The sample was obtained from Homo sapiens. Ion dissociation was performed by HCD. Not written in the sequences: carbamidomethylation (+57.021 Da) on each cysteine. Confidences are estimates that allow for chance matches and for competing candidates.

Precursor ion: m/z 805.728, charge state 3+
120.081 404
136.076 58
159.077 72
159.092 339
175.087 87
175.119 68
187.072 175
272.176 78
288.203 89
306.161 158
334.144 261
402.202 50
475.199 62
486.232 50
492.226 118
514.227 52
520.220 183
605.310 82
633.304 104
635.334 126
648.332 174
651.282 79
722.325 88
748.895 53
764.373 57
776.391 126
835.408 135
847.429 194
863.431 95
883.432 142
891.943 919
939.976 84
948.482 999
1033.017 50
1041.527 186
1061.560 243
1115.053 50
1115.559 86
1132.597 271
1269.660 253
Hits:
* GEFWLGNDNIHALTAQGSSELR	0.99
Mods: none
Elemental formula: C105H159N31O35
Bond coverage: 15 of 21
Organism: Homo sapiens
Observed mass: 2414.162 Da
Stretches of unproven order: G1-E2, N7-D8, N9-I10, G17-E20
Fragment annotation:
175.12,y1
288.20,y2
648.33,y6
776.39,y7
847.43,y8
948.48,y9
1061.56,y10
1132.60,y11
1269.66,y12
635.33,y12 2+
748.90,y14 2+
863.43,y16 2+
891.94,y17 2+
1041.53,y19 2+
1115.05,y20 2+
187.07,b2
334.14,b3
520.22,b4
633.30,b5
883.43,y17-NH3 2+
939.98,y18-NH3 2+
1033.02,y19-NH3 2+
159.08,a2
492.23,a4
605.31,a5
120.08,F immonium
159.09,W immonium
1115.56,y20 2+ isotope